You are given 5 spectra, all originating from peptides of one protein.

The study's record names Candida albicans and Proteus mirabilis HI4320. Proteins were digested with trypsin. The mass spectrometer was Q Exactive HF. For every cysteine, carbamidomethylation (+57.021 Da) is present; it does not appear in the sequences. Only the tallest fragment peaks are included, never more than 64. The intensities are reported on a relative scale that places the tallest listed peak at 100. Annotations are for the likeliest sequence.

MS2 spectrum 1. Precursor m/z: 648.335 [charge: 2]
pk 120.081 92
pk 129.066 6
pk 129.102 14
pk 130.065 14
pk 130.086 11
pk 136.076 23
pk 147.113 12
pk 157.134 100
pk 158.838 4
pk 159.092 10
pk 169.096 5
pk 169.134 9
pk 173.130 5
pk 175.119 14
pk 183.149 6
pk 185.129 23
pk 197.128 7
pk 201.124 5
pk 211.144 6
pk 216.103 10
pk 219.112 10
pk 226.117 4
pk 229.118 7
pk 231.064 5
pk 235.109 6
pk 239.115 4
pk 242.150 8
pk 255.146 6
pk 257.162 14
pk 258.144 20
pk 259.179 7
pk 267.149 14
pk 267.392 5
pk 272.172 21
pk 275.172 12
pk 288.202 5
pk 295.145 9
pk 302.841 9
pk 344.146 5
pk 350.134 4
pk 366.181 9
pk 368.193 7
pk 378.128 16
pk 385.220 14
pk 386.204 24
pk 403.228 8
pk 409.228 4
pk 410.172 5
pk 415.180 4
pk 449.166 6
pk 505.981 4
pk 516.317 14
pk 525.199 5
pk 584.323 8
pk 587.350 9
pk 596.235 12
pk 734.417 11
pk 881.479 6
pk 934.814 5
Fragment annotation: y1 (147.113); y2 (275.172); y3 (403.228); y4 (516.317); y5 (587.350); y6 (734.417); y7 (881.479); b2 (185.129); b4 (415.180); y1-H2O (129.102); y1-NH3 (130.086); y2-H2O (257.162); y2-NH3 (258.144); y3-H2O (385.220); y3-NH3 (386.204); a2 (157.134); int. ID-CO (201.124); int. FA (219.112); int. ID (229.118); int. LQ (242.150); int. FF-CO (267.149); int. FF (295.145); int. IDD (344.146); int. FFA (366.181); int. DDF (378.128); int. DFF (410.172); int. DDFF (525.199); immonium F (120.081)
Best candidate: AIDDFFALQQK (confident)

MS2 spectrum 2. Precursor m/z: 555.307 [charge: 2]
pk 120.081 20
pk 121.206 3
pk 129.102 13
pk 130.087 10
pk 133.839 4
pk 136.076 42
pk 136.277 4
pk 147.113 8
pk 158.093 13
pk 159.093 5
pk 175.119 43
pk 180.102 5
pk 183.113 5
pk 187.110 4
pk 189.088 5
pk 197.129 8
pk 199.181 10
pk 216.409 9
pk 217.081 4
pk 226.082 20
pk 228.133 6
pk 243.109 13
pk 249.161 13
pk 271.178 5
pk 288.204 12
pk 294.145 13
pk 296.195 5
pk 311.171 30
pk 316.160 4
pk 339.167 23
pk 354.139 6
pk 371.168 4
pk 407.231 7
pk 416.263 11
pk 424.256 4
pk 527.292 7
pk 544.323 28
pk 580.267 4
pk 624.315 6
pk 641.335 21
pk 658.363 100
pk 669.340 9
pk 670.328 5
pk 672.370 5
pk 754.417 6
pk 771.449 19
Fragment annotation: y1 (175.119); y2 (288.204); y3 (416.263); y4 (544.323); y5 (658.363); y6 (771.449); b2 (226.082); b3 (339.167); y1-NH3 (158.093); y2-NH3 (271.178); y4-NH3 (527.292); y5-NH3 (641.335); y6-NH3 (754.417); a3 (311.171); int. NL (228.133); int. NQ (243.109); int. NQQ (371.168)
Best candidate: (pyro)-QNLINQQLR (confident)

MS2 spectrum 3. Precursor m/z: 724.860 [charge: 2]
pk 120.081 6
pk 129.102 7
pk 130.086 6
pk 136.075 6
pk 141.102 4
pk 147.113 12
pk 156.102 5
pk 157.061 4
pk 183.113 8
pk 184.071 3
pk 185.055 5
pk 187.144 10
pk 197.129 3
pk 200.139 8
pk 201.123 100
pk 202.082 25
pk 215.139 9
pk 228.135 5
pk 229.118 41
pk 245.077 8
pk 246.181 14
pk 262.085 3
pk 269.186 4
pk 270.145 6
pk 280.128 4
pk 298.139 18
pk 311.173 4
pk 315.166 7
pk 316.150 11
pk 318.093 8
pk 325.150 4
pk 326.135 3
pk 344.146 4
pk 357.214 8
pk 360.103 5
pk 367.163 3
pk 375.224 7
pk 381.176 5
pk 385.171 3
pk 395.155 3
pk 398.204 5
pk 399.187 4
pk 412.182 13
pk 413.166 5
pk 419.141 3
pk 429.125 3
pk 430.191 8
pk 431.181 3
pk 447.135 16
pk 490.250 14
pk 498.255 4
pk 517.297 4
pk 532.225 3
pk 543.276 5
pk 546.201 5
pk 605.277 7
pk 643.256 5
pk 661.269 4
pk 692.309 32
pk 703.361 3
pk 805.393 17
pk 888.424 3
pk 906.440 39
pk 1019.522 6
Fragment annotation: y1 (147.113); y2 (246.181); y3 (375.224); y4 (490.250); y5 (605.277); y6 (692.309); y7 (805.393); y8 (906.440); y9 (1019.522); b2 (229.118); b3 (316.150); b4 (430.191); b5 (543.276); y1-H2O (129.102); y1-NH3 (130.086); y3-H2O (357.214); y8-H2O (888.424); b3-H2O (298.139); b4-H2O (412.182); b4-NH3 (413.166); a2 (201.123); int. SN-H2O (184.071); int. IT-CO (187.144); int. IT-H2O (197.129); int. NI-CO (200.139); int. SN (202.082); int. IT (215.139); int. NI (228.135); int. DE (245.077); int. LSN (315.166); int. SDD (318.093); int. DEV-H2O (326.135); int. DEV (344.146); int. DDE (360.103); int. SDDE (447.135)
Best candidate: DLSNITISDDEVK (confident)

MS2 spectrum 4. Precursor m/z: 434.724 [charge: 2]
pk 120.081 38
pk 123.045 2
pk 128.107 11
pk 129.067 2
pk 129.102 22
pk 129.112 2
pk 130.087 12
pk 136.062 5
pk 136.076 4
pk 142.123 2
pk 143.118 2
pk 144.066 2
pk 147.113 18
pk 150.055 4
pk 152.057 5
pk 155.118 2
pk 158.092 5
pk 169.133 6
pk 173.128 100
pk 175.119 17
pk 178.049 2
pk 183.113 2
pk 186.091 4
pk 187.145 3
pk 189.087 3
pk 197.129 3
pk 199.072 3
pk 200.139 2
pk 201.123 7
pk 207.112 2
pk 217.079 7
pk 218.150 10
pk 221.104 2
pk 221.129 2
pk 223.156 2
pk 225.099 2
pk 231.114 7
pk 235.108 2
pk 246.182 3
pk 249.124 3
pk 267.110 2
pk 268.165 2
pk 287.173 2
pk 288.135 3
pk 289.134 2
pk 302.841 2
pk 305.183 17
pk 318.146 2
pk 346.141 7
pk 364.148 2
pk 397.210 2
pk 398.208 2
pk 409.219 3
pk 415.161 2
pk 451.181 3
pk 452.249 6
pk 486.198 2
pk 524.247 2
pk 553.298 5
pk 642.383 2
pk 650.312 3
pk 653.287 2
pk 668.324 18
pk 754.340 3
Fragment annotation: y1 (147.113); y2 (218.150); y3 (305.183); y4 (452.249); y5 (553.298); y6 (668.324); b2 (201.123); y1-H2O (129.102); y1-NH3 (130.087); y2-H2O (200.139); y3-H2O (287.173); y6-H2O (650.312); b2-H2O (183.113); a2 (173.128); int. FS-CO (207.112); int. TF-CO (221.129); int. TF-H2O (231.114); int. FS (235.108); int. TF (249.124); int. DTF-H2O (346.141); int. DTF (364.148); int. DTFS (451.181); immonium F (120.081)
Best candidate: SIDTFSAK (confident)

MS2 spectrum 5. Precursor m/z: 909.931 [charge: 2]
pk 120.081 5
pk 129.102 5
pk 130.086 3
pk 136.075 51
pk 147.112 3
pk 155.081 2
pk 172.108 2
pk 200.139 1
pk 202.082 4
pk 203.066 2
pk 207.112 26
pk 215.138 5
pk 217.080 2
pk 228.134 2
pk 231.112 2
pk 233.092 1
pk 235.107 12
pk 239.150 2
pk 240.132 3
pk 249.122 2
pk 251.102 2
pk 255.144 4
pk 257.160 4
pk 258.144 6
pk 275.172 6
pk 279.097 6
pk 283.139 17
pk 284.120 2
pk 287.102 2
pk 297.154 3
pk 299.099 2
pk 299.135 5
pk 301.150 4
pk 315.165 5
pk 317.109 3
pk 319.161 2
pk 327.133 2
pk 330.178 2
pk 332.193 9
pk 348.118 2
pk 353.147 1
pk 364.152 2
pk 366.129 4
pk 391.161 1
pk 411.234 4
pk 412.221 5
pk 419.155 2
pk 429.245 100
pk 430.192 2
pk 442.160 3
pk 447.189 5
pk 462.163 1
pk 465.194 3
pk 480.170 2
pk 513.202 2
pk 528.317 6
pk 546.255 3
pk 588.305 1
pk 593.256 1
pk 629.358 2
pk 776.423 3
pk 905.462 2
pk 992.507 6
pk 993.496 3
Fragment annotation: y1 (147.112); y2 (275.172); y3 (332.193); y4 (429.245); y5 (528.317); y6 (629.358); y7 (776.423); y8 (905.462); y9 (992.507); b2 (235.107); b4 (513.202); y1-H2O (129.102); y1-NH3 (130.086); y2-H2O (257.160); y2-NH3 (258.144); y3-NH3 (315.165); y4-H2O (411.234); y4-NH3 (412.221); a2 (207.112); int. PG (155.081); int. NI-CO (200.139); int. SN (202.082); int. DS (203.066); int. SE (217.080); int. NI (228.134); int. FT-H2O (231.112); int. FT (249.122); int. YD-CO (251.102); int. YD (279.097); int. PGQ (283.139); int. DSN-H2O (299.099); int. DSN (317.109); int. YY (327.133); int. YDS-H2O (348.118); int. SEF (364.152); int. YDS (366.129); int. DSNI (430.192); int. YYD (442.160); int. SEFT (465.194); int. YDSN (480.170); immonium F (120.081); immonium Y (136.075)
Best candidate: AYYDSNISEFTVPGQK (confident)

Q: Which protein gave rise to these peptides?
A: Periplasmic chaperone PpiD (ppiD, B4EU57, Proteus mirabilis).

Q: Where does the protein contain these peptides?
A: QNLINQQLR (158-166), DLSNITISDDEVK (243-255), AYYDSNISEFTVPGQK (256-271), SIDTFSAK (305-312), AIDDFFALQQK (382-392).

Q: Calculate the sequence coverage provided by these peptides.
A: 57 of the 625 residues, or 9%.